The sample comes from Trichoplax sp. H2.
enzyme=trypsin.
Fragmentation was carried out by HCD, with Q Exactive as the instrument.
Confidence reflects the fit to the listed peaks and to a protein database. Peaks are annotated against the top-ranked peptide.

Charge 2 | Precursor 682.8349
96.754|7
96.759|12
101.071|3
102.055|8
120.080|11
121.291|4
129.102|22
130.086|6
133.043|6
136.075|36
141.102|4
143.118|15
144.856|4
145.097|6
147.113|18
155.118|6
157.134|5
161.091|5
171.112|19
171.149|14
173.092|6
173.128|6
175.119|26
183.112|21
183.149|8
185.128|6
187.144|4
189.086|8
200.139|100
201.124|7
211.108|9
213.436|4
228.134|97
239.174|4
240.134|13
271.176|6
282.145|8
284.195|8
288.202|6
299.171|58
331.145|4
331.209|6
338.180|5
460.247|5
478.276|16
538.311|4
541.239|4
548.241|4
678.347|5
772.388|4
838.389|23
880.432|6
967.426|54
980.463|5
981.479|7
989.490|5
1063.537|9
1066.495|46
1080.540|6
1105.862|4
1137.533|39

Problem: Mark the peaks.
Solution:
y1+ 175.12
y3+ 331.21
y4+ 478.28
y7+ 838.39
y8+ 967.43
y9+ 1066.50
y10+ 1137.53
b2+ 228.13
b3+ 299.17
b2-NH3+ 211.11
b3-NH3+ 282.15
a2+ 200.14
a3+ 271.18
internal AV-CO 143.12
internal LA-CO 157.13
internal AV 171.11
internal LA 185.13
internal LAV 284.20
immonium E 102.06
immonium F 120.08
immonium C(cam) 133.04

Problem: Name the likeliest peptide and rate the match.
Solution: {"NLAVEC(cam)AEFGVR": "99%"}

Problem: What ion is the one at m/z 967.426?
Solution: The peak at m/z 967.426 is y8+: the last 8 residues (ECAEFGVR), charge 1+.

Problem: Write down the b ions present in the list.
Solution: b2 and b3.

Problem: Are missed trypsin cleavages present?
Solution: No.

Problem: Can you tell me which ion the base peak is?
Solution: The peak at m/z 200.139 belongs to a2+, i.e. the first 2 residues (NL), charge 1+, minus CO.